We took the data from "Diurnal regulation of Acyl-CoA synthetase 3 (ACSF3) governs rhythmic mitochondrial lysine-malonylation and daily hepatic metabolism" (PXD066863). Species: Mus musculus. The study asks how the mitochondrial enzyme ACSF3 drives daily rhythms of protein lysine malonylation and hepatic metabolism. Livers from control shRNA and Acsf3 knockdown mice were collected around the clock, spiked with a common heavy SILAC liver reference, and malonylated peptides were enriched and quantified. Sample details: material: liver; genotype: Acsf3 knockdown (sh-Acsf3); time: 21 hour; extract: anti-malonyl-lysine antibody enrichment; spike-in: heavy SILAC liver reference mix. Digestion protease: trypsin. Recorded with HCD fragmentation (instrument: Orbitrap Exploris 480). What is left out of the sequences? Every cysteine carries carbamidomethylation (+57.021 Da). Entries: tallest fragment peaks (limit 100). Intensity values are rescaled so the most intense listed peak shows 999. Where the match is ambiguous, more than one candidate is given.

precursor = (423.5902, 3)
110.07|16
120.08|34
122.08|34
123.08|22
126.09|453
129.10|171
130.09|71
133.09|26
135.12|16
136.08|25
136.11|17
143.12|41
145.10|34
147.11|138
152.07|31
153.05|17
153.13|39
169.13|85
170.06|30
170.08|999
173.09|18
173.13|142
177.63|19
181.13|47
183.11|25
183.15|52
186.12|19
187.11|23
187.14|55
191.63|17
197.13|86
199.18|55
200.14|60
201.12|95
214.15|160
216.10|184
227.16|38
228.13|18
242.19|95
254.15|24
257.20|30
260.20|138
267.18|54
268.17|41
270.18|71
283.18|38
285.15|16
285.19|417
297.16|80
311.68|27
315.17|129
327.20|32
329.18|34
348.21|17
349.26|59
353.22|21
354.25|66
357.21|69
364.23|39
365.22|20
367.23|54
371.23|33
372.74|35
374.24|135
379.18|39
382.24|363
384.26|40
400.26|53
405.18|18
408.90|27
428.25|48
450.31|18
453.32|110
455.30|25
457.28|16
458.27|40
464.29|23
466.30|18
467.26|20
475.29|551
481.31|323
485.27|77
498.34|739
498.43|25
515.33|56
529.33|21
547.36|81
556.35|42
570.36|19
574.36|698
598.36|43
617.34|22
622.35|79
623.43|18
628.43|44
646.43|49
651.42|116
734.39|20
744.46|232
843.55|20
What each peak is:
mz,ion
147.11,y1
260.20,y2
374.24,y3
475.29,y4
574.36,y5
186.12,b2
285.19,b3
382.24,b4
191.63,b4++
481.31,b5
348.21,b6++
129.10,y1-H2O
130.09,y1-NH3
242.19,y2-H2O
357.21,y3-NH3
457.28,y4-H2O
458.27,y4-NH3
556.35,y5-H2O
267.18,b3-H2O
268.17,b3-NH3
364.23,b4-H2O
365.22,b4-NH3
183.11,b4-NH3++
464.29,b5-NH3
257.20,a3
354.25,a4
453.32,a5
254.15,internal GVP
297.16,internal VTN-H2O
315.17,internal VTN
329.18,internal TNI
353.22,internal GVPV
428.25,internal VTNI
Possible identities: {"KGVPVK(+86.00)VTNIK": "99%"}
Modified residues: malonylation on K6; Chemical formula: C57H101N15O17; Monoisotopic mass: 1267.7500 Da; Precursor mass error: -1.0 ppm; Matched intensity: 44%; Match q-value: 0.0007; Protein: Argininosuccinate synthase (Ass1, P16460); Location: 229-239; Protein's organism: Mus musculus